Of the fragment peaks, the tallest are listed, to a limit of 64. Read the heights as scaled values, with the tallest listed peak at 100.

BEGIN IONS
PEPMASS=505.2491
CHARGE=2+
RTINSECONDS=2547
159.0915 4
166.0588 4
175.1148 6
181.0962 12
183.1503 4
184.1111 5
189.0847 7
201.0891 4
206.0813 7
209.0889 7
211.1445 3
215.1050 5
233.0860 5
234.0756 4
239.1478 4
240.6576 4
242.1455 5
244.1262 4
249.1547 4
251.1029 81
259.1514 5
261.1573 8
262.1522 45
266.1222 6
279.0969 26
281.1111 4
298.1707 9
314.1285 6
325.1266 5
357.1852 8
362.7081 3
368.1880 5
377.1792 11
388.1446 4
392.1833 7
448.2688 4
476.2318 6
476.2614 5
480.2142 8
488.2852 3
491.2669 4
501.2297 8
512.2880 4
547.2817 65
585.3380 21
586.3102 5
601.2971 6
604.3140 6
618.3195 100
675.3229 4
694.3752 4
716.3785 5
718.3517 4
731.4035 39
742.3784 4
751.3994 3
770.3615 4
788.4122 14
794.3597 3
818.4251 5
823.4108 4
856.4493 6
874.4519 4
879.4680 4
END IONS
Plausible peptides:
  DYIAGLDSR (prob. 98%)
Modified residues: none | Formula: C43H68N12O16 | Monoisotopic mass: 1008.4876 Da | Bonds covered: 5 of 8 | Measured neutral mass: 1008.484 Da | Order taken from the database: D1-Y2, G5-L6, S8-R9
Fragment annotation:
y2 262.1522
y3 377.1792
y5 547.2817
y6 618.3195
y7 731.4035
b2 279.0969
b3 392.1833
y6-17 601.2971
a2 251.1029

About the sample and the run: The sample comes from Rattus norvegicus. Sample conditions: strain: Sprague-Dawley; material: liver tissue. Enzymatic digestion was performed using trypsin. Source instrument: impact II.